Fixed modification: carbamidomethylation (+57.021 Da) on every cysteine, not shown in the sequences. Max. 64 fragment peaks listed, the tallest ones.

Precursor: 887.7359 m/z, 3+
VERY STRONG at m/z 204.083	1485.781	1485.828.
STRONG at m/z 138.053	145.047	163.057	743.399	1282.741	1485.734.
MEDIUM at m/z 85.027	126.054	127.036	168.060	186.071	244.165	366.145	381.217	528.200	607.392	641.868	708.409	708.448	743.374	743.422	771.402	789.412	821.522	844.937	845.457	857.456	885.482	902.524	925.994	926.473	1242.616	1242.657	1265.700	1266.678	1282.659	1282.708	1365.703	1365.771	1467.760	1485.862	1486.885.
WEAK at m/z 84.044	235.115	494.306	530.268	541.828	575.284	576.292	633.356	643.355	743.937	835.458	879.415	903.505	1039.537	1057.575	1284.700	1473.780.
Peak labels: y2 +PK = 244.165, y4 +IH = 494.306, y5 +L = 607.392, y6 +T = 708.448, y7 +I = 821.522, y9++ +FN = 541.828, b5 = 575.284, b7 +TL = 789.412, b9 +IH = 1039.537, b7-H2O = 771.402, b8-NH3 = 885.482, oxonium HexNAc fragment = 138.053, oxonium HexNAc = 204.083, oxonium HexHexNAc = 366.145, oxonium Hex2HexNAc = 528.200, Y0++ = 641.868, Y1++ = 743.399, Y2++ = 844.937, Y0 = 1282.708, Y1 = 1485.781, immonium E-H2O = 84.044
Peptide: AEFN(+1378.48)ITLIHPK
Confidence in the match: 90%
Modified residues: an N-glycan of composition HexNAc2Hex6 on N4
Precursor mass error: +0.8 ppm
Bond coverage: 6 of 10
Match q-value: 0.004
Protein: Aminopeptidase N (ANPEP, P15144)
Protein positions: 231-241
Order taken from the database: A1-E2, F3-N4, I8-H9, P10-K11

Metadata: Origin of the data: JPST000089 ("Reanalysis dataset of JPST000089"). organism=Homo sapiens. Experimental condition: strain: TIG-120; material: dermal fibroblast cells. Protease: trypsin. The measurements were made on TripleTOF 5600.